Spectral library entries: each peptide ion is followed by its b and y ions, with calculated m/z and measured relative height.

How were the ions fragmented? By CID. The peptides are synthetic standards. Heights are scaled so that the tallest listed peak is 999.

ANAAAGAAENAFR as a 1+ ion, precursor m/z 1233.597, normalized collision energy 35
393.224 55 y3
399.199 18 b5
456.220 63 b6
507.267 999 y4
527.257 56 b7
598.294 74 b8
636.310 67 y5
707.347 165 y6
727.337 112 b9
778.384 186 y7
835.406 342 y8
841.380 90 b10
906.443 295 y9
912.417 269 b11
977.480 223 y10
1048.517 599 y11
1059.485 112 b12
1162.560 85 y12

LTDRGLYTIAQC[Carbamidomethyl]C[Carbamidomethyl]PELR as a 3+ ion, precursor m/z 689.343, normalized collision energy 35
209.126 8 y3²⁺
215.139 17 b2
272.148 33 b5²⁺
288.203 85 y2
330.166 15 b3
337.668 68 y5²⁺
410.222 11 b7²⁺
417.246 48 y3
417.683 210 y6²⁺
460.745 100 b8²⁺
481.713 276 y7²⁺
486.267 51 b4
514.298 733 y4
517.231 645 y8²⁺
517.287 645 b9²⁺
543.289 116 b5
552.806 229 b10²⁺
573.773 311 y9²⁺
616.835 380 b11²⁺
624.297 228 y10²⁺
656.373 280 b6
674.329 999 y5
696.851 151 b12²⁺
762.371 62 y12²⁺
776.866 307 b13²⁺
819.436 157 b7
825.392 54 b14²⁺
834.360 861 y6
889.914 267 b15²⁺
920.484 276 b8
926.446 126 y15²⁺
946.456 575 b16²⁺
962.418 650 y7
976.969 84 y16²⁺
1033.455 848 y8
1033.568 848 b9
1104.605 233 b10
1146.539 29 y9
1232.663 118 b11
1247.587 9 y10
1392.694 37 b12
1552.725 18 b13

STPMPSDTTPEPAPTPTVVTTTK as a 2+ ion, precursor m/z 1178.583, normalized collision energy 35
349.208 4 y3
417.180 28 b4
450.256 45 y4
514.233 12 b5
549.324 32 y5
601.265 11 b6
648.393 16 y6
671.367 4 y13²⁺
716.292 109 b7
719.893 10 y14²⁺
770.417 5 y15²⁺
817.340 28 b8
846.493 138 y8
878.454 6 y17²⁺
918.387 163 b9
921.970 15 y18²⁺
970.497 508 y19²⁺
1015.440 32 b10
1044.594 271 y10
1084.543 999 y21²⁺
1115.631 27 y11
1144.483 160 b11
1212.683 471 y12
1241.535 11 b12
1312.573 115 b13
1341.726 78 y13
1409.625 6 b14
1438.779 651 y14
1510.673 75 b15
1539.826 105 y15
1640.874 109 y16
1708.773 18 b17
1755.901 21 y17
1807.842 72 b18
1842.933 4 y18
1906.910 69 b19
1939.986 89 y19

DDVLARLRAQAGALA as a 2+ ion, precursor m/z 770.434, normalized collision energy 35
231.061 2 b2
274.176 1 y3
330.130 12 b3
331.198 3 y4
379.219 1 y8²⁺
392.222 1 b7²⁺
402.235 2 y5
443.214 8 b4
470.272 6 b8²⁺
505.791 4 b9²⁺
514.251 7 b5
530.293 4 y6
549.331 11 y11²⁺
569.820 15 b10²⁺
601.330 5 y7
605.339 7 b11²⁺
605.873 18 y12²⁺
633.849 10 b12²⁺
655.407 999 y13²⁺
669.368 43 b13²⁺
670.352 25 b6
712.920 489 y14²⁺
725.910 60 b14²⁺
757.432 15 y8
783.436 6 b7
870.516 41 y9
939.537 16 b8
1010.574 8 b9
1026.617 3 y10
1097.654 3 y11
1138.633 1 b10
1209.670 1 b11
1210.738 1 y12
1266.691 1 b12
1309.806 1 y13
1337.728 1 b13
1424.833 1 y14

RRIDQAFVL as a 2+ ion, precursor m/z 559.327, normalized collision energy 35
231.170 59 y2
271.164 243 b4²⁺
313.210 54 b2
335.193 88 b5²⁺
370.712 80 b6²⁺
378.239 28 y3
426.294 34 b3
444.246 646 b7²⁺
449.276 11 y4
481.277 15 y8²⁺
493.780 578 b8²⁺
541.320 999 b4
577.334 117 y5
669.379 13 b5
692.361 5 y6
740.416 29 b6
805.445 3 y7
887.485 50 b7
961.547 10 y8
986.553 23 b8

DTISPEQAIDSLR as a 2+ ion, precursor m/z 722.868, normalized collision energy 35
217.082 15 b2
288.203 28 y2
330.166 49 b3
375.235 67 y3
417.198 155 b4
466.246 14 y8²⁺
490.262 145 y4
514.772 180 y9²⁺
558.288 230 y10²⁺
603.346 78 y5
614.830 106 y11²⁺
643.293 87 b6
665.354 999 y12²⁺
674.383 110 y6
771.352 49 b7
802.442 89 y7
842.389 67 b8
931.484 37 y8
955.473 71 b9
1028.537 630 y9
1070.500 44 b10
1115.569 369 y10
1157.532 14 b11
1228.653 12 y11
1270.616 29 b12
1329.701 1 y12

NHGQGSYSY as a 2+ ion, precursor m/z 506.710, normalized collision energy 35
182.081 636 y1
219.098 5 b4²⁺
247.609 6 b5²⁺
252.109 49 b2
269.113 813 y2
291.125 2 b6²⁺
309.131 18 b3
372.657 85 b7²⁺
416.173 295 b8²⁺
432.177 204 y3
437.189 139 b4
449.688 22 y8²⁺
494.211 65 b5
519.209 19 y4
576.230 78 y5
581.243 231 b6
704.289 14 y6
744.306 999 b7
761.310 31 y7
831.338 982 b8
898.369 3 y8